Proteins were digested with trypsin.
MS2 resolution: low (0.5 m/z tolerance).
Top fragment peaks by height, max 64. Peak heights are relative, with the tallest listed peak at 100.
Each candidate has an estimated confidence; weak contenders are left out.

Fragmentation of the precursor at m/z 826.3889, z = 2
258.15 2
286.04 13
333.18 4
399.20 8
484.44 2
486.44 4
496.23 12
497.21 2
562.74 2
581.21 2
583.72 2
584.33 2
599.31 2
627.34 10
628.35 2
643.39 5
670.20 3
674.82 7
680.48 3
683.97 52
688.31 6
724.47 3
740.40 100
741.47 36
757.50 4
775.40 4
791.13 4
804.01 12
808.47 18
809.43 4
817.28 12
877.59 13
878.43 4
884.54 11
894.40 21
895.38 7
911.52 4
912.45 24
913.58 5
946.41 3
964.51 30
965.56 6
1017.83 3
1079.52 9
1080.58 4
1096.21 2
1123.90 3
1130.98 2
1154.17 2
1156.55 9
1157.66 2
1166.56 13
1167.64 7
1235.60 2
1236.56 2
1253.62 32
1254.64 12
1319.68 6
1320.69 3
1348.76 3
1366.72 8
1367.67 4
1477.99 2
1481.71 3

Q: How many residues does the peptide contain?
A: 14 residues long.

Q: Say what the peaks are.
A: a2 258.15, b2 286.04, y3 333.18, b3 399.20, y4 496.23, y4 M+1 497.21, y10++ 583.72, y11++ 627.34, y5 643.39, b6-H2O 670.20, y12-H2O++ 674.82, y12++ 683.97, b6 688.31, y6 740.40, y6 M+1 741.47, b7-H2O 757.50, b7 775.40, parent-H2O++ 817.28, y7 877.59, y7 M+1 878.43, b8-H2O 894.40, b8-H2O M+1 895.38, b8 912.45, b8 M+1 913.58, y8-H2O 946.41, y8 964.51, y8 M+1 965.56, y9 1079.52, y9 M+1 1080.58, b10 1156.55, b10 M+1 1157.66, y10 1166.56, y10 M+1 1167.64, y11-H2O 1235.60, y11 1253.62, y11 M+1 1254.64, b11 1319.68, b11 M+1 1320.69, y12-H2O 1348.76, y12 1366.72, y12 M+1 1367.67, y13 1481.71

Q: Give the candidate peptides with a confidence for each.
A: (cam)-LDISSDSHPFYTGR
Conf.: probable, 85%
Alternatives: none of these, outside chance, 15%